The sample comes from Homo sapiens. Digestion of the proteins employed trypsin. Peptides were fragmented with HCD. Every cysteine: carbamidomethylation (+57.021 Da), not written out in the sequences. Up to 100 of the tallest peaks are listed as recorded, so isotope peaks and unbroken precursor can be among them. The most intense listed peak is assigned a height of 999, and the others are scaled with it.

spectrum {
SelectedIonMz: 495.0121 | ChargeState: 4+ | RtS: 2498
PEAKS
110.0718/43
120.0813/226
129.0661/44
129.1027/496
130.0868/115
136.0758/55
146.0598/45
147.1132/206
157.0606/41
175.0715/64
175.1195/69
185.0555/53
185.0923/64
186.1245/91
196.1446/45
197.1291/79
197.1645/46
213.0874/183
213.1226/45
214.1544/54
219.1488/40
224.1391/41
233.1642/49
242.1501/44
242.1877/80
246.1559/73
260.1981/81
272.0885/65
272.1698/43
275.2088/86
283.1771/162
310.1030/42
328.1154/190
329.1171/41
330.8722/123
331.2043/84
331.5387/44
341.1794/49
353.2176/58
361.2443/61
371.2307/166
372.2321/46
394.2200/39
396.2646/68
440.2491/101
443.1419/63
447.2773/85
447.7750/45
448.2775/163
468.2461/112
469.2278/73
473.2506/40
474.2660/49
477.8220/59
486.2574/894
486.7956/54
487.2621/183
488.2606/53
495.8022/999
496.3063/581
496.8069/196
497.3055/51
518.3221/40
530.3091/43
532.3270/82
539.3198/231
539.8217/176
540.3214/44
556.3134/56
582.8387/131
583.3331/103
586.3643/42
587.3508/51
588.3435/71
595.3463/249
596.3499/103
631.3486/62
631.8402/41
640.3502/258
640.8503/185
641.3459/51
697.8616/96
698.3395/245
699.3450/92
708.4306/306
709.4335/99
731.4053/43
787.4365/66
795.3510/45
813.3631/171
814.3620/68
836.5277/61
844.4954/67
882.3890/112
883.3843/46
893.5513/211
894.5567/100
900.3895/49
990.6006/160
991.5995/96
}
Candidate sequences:
#1 KLEDPDDSSPGKIFSTLK (almost certain, 99%)
Theoretical neutral mass: 1976.0102 Da
Precursor error: +4.6 ppm
Precursor neutral mass: 1976.019 Da
Fragment annotation: 120.08 = immonium F, 129.10 = y1-H2O+, 130.09 = y1-NH3+, 147.11 = y1+, 157.06 = SS-H2O internal, 175.07 = SS internal, 185.09 = SP internal, 186.12 = GK internal, 213.09 = DP internal, 242.19 = b2+, 260.20 = y2+, 283.18 = PGK internal, 328.12 = DPD internal, 329.12 = DPD internal isotope, 330.87 = y9+++, 331.20 = y9+++ isotope, 331.54 = y9+++ 2nd isotope, 353.22 = b3-H2O+, 361.24 = y3+, 371.23 = b3+, 372.23 = b3+ isotope, 396.26 = PGKI internal, 443.14 = DPDD internal, 447.28 = y8++, 447.78 = y8++ isotope, 448.28 = y4+, 468.25 = b4-H2O+, 469.23 = b4-NH3+, 486.26 = b4+, 486.80 = y9-H2O++, 487.26 = b4+ isotope, 488.26 = b4+ 2nd isotope, 530.31 = y10-H2O++, 539.32 = y10++, 539.82 = y10++ isotope, 540.32 = y10++ 2nd isotope, 582.84 = y11++, 595.35 = y5+, 596.35 = y5+ isotope, 631.35 = y12-H2O++, 631.84 = y12-NH3++, 640.35 = y12++, 640.85 = y12++ isotope, 641.35 = y12++ 2nd isotope, 697.86 = y13++, 698.34 = b6+, 699.35 = b6+ isotope, 708.43 = y6+, 709.43 = y6+ isotope, 795.35 = b7-H2O+, 813.36 = b7+, 814.36 = b7+ isotope, 836.53 = y7+, 882.39 = b8-H2O+, 883.38 = b8-H2O+ isotope, 893.55 = y8+, 894.56 = y8+ isotope, 900.39 = b8+, 990.60 = y9+, 991.60 = y9+ isotope